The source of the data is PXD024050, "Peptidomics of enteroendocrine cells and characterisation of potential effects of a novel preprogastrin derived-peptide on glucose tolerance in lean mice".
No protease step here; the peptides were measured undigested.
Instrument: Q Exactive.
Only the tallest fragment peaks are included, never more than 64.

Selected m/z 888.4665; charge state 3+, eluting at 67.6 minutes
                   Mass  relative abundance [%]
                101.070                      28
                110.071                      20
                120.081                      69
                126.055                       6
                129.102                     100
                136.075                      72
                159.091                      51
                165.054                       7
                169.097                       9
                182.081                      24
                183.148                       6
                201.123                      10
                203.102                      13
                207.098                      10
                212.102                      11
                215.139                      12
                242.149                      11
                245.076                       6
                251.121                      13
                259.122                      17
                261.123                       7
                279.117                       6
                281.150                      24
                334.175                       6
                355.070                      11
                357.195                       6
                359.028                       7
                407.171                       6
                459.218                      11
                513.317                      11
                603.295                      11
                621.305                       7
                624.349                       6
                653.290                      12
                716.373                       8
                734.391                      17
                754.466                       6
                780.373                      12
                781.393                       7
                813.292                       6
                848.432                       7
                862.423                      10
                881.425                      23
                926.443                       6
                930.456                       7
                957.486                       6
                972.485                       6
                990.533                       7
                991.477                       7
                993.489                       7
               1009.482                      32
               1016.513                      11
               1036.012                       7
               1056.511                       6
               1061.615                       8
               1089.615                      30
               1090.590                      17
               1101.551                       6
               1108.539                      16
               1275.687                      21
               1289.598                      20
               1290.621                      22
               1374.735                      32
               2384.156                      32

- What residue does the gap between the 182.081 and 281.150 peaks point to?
  The gap comes to 99.069. The residue that fits is valine (V), residue mass 99.068.

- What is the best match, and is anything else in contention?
  MFQTLIQKVWVPMKPYYTQVY, 99%

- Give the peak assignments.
  immonium Y: 136.075
immonium F: 120.081
immonium W: 159.091
b(11): 1374.735
b(9): 1089.615
immonium Q: 101.070
y(2): 281.150
y(1): 182.081
b(10): 1275.687
y(10): 1289.598
b(6): 734.391
a(2): 251.121
int. PMKPYY: 780.373
int. PYYTQ: 653.290
int. TL: 215.139
int. IQ: 242.149
b(5)-H2O: 603.295
int. KVWV: 513.317
a(9): 1061.615
b(6)-H2O: 716.373
b(8): 990.533
b(5): 621.305
int. PY: 261.123
int. PMK: 357.195
b(2): 279.117
b(3): 407.171

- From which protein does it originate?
  ATP synthase F(0) complex subunit j, mitochondrial (Atp5mj, P56379), residues 1 to 21.